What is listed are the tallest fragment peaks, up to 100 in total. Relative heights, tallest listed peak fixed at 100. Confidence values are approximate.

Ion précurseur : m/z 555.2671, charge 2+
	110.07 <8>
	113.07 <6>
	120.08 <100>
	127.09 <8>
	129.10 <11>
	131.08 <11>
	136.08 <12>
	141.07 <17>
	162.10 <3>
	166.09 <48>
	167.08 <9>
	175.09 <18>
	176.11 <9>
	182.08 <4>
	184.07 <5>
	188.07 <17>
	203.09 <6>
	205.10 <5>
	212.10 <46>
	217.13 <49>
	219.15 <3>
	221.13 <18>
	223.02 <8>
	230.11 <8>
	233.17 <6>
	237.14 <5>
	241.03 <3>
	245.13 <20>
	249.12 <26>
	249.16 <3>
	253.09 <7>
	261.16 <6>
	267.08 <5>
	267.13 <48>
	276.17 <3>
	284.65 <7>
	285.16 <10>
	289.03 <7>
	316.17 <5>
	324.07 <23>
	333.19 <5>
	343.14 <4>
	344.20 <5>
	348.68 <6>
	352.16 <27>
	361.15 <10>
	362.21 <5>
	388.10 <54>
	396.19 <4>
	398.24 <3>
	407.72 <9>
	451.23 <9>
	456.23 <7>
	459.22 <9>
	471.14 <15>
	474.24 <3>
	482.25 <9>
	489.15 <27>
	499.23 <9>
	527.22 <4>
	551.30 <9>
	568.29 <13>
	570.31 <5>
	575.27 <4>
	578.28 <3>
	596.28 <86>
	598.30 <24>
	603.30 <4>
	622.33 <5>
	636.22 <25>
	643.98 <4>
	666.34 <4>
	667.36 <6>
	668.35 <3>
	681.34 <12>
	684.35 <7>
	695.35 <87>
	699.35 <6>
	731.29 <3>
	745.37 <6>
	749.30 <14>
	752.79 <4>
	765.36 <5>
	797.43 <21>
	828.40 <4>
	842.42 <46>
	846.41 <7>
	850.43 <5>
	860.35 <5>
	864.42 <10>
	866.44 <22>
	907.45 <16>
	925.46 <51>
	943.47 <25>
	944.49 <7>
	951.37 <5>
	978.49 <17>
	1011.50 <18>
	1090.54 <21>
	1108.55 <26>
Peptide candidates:
- MAGPMAAFKW [0.90]
Formula: C52H76N12O11S2 | Calculated monoisotopic mass: 1108.5198 Da | Share of listed intensity explained: 13% | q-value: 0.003 | Source protein: Cytokine-like nuclear factor N-PAC (GLYR1, Q49A26)
Peak identities:
- y1, 205.10
- y2, 333.19
- y4, 551.30
- y5, 622.33
- y7, 850.43
- y8, 907.45
- y9, 978.49
- b2, 203.09
- y2-NH3, 316.17
- a2, 175.09
- immonium F, 120.08
Probably co-isolated: PFVDHVFTF/2 at m/z 554.78, with y1 166.09, b2 245.13, y2 267.13, b3 344.20, b4 459.22, b5 596.28, b6 695.35, y6 765.36, b7 842.42, y7 864.42, b8 943.47, y8 1011.50

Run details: The analysed material came from Homo sapiens. The sample: material: primary tumor tissue (colon); clinical group: colorectal adenocarcinoma; extract: HLA class I peptides (W6/32 immunoprecipitation). The analysis was done without digesting the sample with a protease. Analysis was carried out on Orbitrap Ascend.